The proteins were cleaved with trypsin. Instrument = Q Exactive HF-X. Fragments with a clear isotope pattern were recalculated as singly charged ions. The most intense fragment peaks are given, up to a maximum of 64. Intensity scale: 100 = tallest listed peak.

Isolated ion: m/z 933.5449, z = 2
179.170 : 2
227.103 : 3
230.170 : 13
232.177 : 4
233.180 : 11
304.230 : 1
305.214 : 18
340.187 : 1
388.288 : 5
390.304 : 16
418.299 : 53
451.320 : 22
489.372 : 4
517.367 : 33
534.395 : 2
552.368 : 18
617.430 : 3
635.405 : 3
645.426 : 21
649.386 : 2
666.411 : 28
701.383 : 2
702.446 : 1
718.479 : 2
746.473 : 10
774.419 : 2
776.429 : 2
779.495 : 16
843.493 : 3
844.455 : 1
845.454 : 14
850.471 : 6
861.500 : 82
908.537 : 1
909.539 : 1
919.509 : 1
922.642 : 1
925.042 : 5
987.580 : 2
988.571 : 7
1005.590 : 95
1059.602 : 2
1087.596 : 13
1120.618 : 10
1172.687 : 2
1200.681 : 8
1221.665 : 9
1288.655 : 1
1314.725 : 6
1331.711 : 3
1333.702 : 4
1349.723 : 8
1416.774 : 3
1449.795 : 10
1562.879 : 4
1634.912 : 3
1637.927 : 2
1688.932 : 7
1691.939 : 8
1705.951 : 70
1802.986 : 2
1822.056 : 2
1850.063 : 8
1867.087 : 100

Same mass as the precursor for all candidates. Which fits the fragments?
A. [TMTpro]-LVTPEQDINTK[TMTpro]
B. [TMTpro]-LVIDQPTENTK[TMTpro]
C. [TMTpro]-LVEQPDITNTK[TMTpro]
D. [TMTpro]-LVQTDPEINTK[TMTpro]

D, namely [TMTpro]-LVQTDPEINTK[TMTpro]. Per candidate, the matched b and y ions number 10 for A, 8 for B, 8 for C and 17 for D.

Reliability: 0.99
Fragment matches: [(1005.590, "y6"), (861.500, "b5"), (418.299, "b1"), (517.367, "b2"), (666.411, "y3"), (451.320, "y1"), (645.426, "b3"), (305.214, "tag ion"), (552.368, "y2"), (779.495, "y4"), (390.304, "a1"), (1087.596, "b7"), (746.473, "b4"), (1120.618, "y7"), (1221.665, "y8"), (1200.681, "b8"), (1349.723, "y9"), (988.571, "y6-NH3"), (1314.725, "b9"), (489.372, "a2"), (617.430, "a3"), (843.493, "b5-H2O"), (1331.711, "y9-H2O"), (227.103, "PE internal"), (987.580, "y6-H2O"), (1059.602, "a7"), (1172.687, "a8"), (649.386, "y3-NH3"), (718.479, "a4"), (340.187, "PEI internal"), (909.539, "y5+i"), (908.537, "y5")]